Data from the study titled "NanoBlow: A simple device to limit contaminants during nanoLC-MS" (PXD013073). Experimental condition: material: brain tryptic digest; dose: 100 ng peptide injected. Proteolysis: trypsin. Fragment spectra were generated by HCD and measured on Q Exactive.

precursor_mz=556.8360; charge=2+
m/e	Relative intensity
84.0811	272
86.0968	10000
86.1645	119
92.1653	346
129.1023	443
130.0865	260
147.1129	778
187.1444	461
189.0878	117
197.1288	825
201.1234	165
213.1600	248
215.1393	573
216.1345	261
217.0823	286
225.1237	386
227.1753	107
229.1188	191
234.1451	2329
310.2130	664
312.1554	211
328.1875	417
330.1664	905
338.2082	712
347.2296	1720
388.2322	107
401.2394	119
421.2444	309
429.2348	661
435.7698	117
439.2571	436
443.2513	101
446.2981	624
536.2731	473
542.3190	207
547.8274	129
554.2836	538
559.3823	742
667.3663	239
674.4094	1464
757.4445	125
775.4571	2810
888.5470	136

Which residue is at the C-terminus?
K, lysine.

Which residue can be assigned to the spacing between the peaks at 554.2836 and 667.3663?
Gap of 113.0827 observed, consistent with residue mass 113.0841 for leucine or isoleucine (L/I).

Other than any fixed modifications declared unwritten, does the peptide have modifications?
Yes. On the peptide: cyclisation to pyroglutamate on the N-terminus.

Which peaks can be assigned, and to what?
{"147.1129": "y1 +K", "234.1451": "y2 +S", "347.2296": "y3 +I", "446.2981": "y4 +V", "559.3823": "y5 +L", "674.4094": "y6 +D", "775.4571": "y7 +T", "388.2322": "y7²⁺", "888.5470": "y8 +I", "225.1237": "b2 +[-17.0265]-QL", "338.2082": "b3 +I", "439.2571": "b4 +T", "554.2836": "b5 +D", "667.3663": "b6 +L", "129.1023": "y1-H2O", "130.0865": "y1-NH3", "216.1345": "y2-H2O", "757.4445": "y7-H2O", "435.7698": "y8-H2O²⁺", "421.2444": "b4-H2O", "536.2731": "b5-H2O", "197.1288": "a2", "310.2130": "a3", "547.8274": "precursor-H2O²⁺", "187.1444": "internal IT-CO", "189.0878": "internal TD-CO", "201.1234": "internal IS", "213.1600": "internal LV", "215.1393": "internal IT", "217.0823": "internal TD", "227.1753": "internal LI", "229.1188": "internal DL", "312.1554": "internal ITD-H2O", "328.1875": "internal DLV", "330.1664": "internal ITD", "429.2348": "internal TDLV", "443.2513": "internal LITD", "84.0811": "K-NH3 immonium", "86.0968": "L/I immonium"}

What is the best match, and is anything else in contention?
[-17.0265]-QLITDLVISK
ID confidence: secure, 99%

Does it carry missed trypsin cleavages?
There are none.